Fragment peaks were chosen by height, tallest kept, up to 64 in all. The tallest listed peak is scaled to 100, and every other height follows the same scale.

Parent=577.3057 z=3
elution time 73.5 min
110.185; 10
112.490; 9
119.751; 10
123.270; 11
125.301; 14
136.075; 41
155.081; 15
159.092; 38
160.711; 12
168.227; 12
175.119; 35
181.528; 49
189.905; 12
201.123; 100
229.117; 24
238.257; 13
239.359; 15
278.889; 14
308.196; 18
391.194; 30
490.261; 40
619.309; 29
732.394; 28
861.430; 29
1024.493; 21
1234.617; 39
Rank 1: DILGPPLYELEVSER
Confidence in the match: confident
Modified residues: none
Molecular formula: C78H124N18O26
Monoisotopic mass: 1728.8934 Da
Bonds covered: 9 of 14
Source protein: Lon protease homolog 2, peroxisomal (Lonp2, Q9DBN5)
Location: 636-650
Precursor neutral mass: 1728.895 Da
Stretches of unproven order: D1-I2, L3-P5, P6-L7, S13-E14
What each peak is:
ion	m/z
a2	201.12
Y immonium	136.08
y4	490.26
y10	1234.62
y1	175.12
y3	391.19
y7	861.43
y5	619.31
y6	732.39
b2	229.12
y8	1024.49
int(PPL)	308.20
int(GP)	155.08

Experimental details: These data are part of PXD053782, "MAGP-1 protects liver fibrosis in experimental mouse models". This one is from Mus musculus. The study asks how loss of the microfibril protein MFAP-2 affects the extracellular matrix in fibrotic mouse liver. Livers from Mfap2 knockout mice and wild-type littermates, both given carbon tetrachloride (CCl4) for 8 weeks, were decellularized, and the insoluble matrisome of the scaffolds was compared by label-free proteomics. Enzyme used for proteolysis: trypsin. Recorded with HCD fragmentation (instrument: LTQ Orbitrap Elite).